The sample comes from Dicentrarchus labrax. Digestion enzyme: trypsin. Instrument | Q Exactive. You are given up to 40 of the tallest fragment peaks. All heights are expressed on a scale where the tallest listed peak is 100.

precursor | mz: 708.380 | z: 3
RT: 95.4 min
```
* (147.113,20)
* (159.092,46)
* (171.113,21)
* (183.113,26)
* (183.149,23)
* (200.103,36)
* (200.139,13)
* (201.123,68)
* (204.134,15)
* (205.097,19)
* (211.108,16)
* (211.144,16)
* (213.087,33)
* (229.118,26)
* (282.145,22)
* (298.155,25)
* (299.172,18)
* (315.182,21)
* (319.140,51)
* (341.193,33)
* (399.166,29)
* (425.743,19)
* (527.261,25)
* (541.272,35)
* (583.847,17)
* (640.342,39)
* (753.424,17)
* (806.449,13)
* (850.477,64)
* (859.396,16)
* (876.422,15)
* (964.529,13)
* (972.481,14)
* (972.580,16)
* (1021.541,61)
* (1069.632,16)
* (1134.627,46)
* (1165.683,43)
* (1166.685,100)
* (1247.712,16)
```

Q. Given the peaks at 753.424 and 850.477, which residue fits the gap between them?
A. The gap comes to 97.053. The residue that fits is proline (P), residue mass 97.053.

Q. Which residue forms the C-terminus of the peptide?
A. K, lysine.

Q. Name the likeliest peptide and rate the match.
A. FGNLSTNAAILGNPLVAEHGK (confident, 99%)

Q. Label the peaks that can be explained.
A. 147.113 y1 | 204.134 y2 | 341.193 y3 | 541.272 y5 | 640.342 y6 | 753.424 y7 | 850.477 y8 | 425.743 y8^2+ | 964.529 y9 | 1021.541 y10 | 1134.627 y11 | 1247.712 y12 | 205.097 b2 | 319.140 b3 | 876.422 b9 | 859.396 b9-17 | 972.481 b10-17 | 171.113 internal LG | 183.113 internal LS-18 | 183.149 internal PL-28 | 201.123 internal LS | 211.144 internal PL

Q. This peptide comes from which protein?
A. Hemoglobin-beta (G5CUP5), residues 46 to 66; it is shared, with other genes numbering 1.

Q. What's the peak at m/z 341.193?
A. The annotation at m/z 341.193 is y3, which stands for the last 3 residues (HGK), charge 1+.

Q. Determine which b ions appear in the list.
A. b2, b3 and b9.